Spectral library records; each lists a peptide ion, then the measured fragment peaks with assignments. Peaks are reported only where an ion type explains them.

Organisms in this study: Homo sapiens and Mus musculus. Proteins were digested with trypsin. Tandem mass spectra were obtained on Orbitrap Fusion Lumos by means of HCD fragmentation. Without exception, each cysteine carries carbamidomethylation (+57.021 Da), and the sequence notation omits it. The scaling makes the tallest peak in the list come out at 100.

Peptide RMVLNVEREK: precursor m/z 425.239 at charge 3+
147.113 13 y1+
288.149 17 b2+
330.687 10 y5++
359.222 27 a3+
387.218 100 b3+
387.709 4 y6++
419.564 13 prec-NH3+++
432.257 13 y3+
472.307 16 a4+
499.781 6 b8++
500.302 57 b4+
543.286 12 y4-H2O+
544.274 8 y4-NH3+
550.303 14 y9-H2O++
561.299 54 y4+
564.299 20 b9++
586.349 7 a5+
597.318 3 b5-NH3+
614.344 53 b5+
660.368 39 y5+
713.414 4 b6+
757.385 16 y6-NH3+
774.411 30 y6+
887.494 3 y7+
Confidence in the match: confident, 99%

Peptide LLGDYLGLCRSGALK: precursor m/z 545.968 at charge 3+
147.113 11 y1+
199.181 43 a2+
227.176 9 b2+
260.197 4 y2+
336.120 9 int GDY
399.224 5 b4+
458.262 9 y5-NH3+
481.266 5 y9++
537.809 7 y10++
619.340 20 y11++
676.854 5 y12++
705.364 100 y13++
752.895 4 y14-H2O++
761.906 30 y14++
791.421 5 y7+
904.502 4 y8+
944.500 5 y9-NH3+
961.524 22 y9+
1074.605 4 y10+
Confidence in the match: confident, 99%

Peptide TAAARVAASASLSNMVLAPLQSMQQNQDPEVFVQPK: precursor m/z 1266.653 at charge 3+
244.166 49 y2+
326.171 6 int PEV
339.203 19 int PLQ
354.214 13 y3-H2O+
355.197 17 y3-NH3+
372.224 22 y3+
426.235 10 int PLQS
470.254 7 b11-H2O++
471.293 11 y4+
618.361 39 y5+
627.335 8 b14-H2O++
627.835 9 b14-H2O++ isotope
641.373 12 b7+
685.336 8 int PLQSMQ
700.367 8 int PEVFVQ
701.860 28 b15++
702.360 31 b15++ isotope
712.409 13 b8+
717.430 12 y6+
799.439 7 b9+
870.481 8 b10+
943.524 58 y8+
957.510 8 b11+
1057.031 9 y18++
1058.546 23 y9+
1070.596 15 b12+
1157.635 6 b13+
1186.612 12 y10+
1271.667 10 b14+
1300.652 19 y11+
1402.711 10 b15+
1403.712 10 b15+ isotope
1428.715 14 y12+
1501.778 25 b16+
1502.780 27 b16+ isotope
1556.778 7 y13+
1557.775 10 y13+ isotope
1614.862 25 b17+
1615.862 41 b17+ isotope
1657.903 11 a18+
1658.902 16 a18+ isotope
1685.898 61 b18+
1686.900 100 b18+ isotope
1774.844 9 y15+
1775.839 13 y15+ isotope
Confidence in the match: confident, 99%